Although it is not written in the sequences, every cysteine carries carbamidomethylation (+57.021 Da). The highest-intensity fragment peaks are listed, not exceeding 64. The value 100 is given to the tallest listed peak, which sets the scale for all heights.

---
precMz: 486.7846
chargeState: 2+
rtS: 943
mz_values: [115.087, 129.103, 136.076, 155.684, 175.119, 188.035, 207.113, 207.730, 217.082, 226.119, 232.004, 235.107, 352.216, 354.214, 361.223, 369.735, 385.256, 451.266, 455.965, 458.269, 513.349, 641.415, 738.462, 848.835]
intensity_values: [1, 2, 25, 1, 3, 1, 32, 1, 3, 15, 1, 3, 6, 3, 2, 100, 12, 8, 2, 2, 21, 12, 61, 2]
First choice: AYPQKPLR
Confidence in the match: 0.99
Modified residues: none; Intensity explained: 92%; Precursor neutral mass: 971.555 Da; Residues the ladder does not order: P6-L7
Fragment assignments:
Y immonium	136.076
y1	175.119
a2	207.113
internal PQ	226.119
b2	235.107
internal PQK	354.214
y6-17^2	361.223
y6^2	369.735
y3	385.256
y7^2	451.266
y4	513.349
y5	641.415
y6	738.462

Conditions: The biological source of the sample is Homo sapiens. Dissociation method: HCD.